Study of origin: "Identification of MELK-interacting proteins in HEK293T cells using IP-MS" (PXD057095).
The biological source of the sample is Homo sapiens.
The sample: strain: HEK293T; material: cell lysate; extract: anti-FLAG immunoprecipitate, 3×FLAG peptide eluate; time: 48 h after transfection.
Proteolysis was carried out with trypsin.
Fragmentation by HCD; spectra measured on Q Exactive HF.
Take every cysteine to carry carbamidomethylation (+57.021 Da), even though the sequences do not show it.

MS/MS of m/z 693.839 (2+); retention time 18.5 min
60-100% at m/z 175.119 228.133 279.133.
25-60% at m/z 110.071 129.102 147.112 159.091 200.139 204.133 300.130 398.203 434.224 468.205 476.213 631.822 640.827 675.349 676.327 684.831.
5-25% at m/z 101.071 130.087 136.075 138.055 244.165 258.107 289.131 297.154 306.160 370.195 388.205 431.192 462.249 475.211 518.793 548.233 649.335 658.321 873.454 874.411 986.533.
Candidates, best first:
  QPVGNQEMENLK (60%)
Neutral mass: 1385.663 Da
What each peak is:
- 101.071: a1
- 129.102: y1-H2O
- 130.087: y1-NH3
- 147.112: y1
- 684.831: prec-H2O^2
- 874.411: y7-NH3